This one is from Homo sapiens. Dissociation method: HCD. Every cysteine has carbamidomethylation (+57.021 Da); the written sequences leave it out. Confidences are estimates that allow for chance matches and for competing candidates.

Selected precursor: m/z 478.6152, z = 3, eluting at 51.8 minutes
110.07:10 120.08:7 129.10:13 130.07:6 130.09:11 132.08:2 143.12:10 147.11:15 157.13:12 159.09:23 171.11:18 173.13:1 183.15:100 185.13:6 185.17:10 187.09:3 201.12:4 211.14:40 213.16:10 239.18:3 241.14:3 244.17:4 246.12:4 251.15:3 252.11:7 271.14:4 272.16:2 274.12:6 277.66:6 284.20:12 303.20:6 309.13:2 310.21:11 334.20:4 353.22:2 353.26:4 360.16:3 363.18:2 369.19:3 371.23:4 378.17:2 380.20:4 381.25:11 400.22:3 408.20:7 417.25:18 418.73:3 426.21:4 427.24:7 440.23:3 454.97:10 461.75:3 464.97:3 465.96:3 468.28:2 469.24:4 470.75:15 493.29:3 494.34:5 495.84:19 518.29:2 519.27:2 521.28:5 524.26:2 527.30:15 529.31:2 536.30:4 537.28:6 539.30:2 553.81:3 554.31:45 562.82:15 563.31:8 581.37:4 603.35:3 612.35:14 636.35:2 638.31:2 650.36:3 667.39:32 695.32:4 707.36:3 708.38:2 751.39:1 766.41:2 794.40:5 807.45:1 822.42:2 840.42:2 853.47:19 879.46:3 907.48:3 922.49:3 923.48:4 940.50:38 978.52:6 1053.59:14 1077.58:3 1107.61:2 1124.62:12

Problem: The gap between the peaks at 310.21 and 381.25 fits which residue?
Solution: The peaks are 71.04 apart, matching alanine (A) with residue mass 71.04.

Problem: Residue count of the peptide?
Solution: It has 13 residues.

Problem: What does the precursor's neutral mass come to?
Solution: With 1.00728 as the proton mass, (m/z − 1.00728) × 3 = 1432.824 Da.

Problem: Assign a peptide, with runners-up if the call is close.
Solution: PIVALSWLHNGVK
How sure: 99%

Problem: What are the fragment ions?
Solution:
m/z 183.15: a2
m/z 554.31: y5
m/z 211.14: b2
m/z 940.50: y8
m/z 667.39: y6
m/z 159.09: W immonium
m/z 853.47: y7
m/z 417.25: y4
m/z 171.11: int(VA)
m/z 470.75: y8++
m/z 527.30: y9++
m/z 147.11: y1
m/z 562.82: y10++
m/z 612.35: y11++
m/z 1053.59: y9
m/z 129.10: y1-H2O
m/z 284.20: int(IVA)
m/z 157.13: int(AL-CO)
m/z 1124.62: y10
m/z 130.09: y1-NH3
m/z 381.25: b4
m/z 310.21: b3
m/z 185.17: int(IV-CO)
m/z 110.07: H immonium
m/z 143.12: int(VA-CO)
m/z 213.16: int(IV)
m/z 408.20: int(HNGV)
m/z 252.11: int(HN)
m/z 427.24: y7++
m/z 274.12: int(SW)
m/z 185.13: int(AL)
m/z 303.20: y3
m/z 277.66: y5++
m/z 537.28: y5-NH3
m/z 494.34: b5
m/z 581.37: b6
m/z 246.12: int(SW-CO)
m/z 923.48: y8-NH3
m/z 201.12: int(LS)
m/z 271.14: int(NGV)
m/z 334.20: y6++
m/z 371.23: int(VALS)
m/z 353.26: a4
m/z 400.22: y4-NH3
m/z 251.15: int(LH)
m/z 650.36: y6-NH3
m/z 922.49: y8-H2O
m/z 553.81: y10-H2O++
m/z 418.73: y7-NH3++
m/z 603.35: y11-H2O++
m/z 461.75: y8-H2O++
m/z 524.26: int(SWLH)
m/z 272.16: int(ALS)
m/z 1107.61: y10-NH3
m/z 309.13: int(HNG)
m/z 518.29: y9-H2O++
m/z 173.13: int(LS-CO)

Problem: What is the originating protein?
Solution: Mediator of RNA polymerase II transcription subunit 16 (MED16, Q9Y2X0), residues 130 to 142.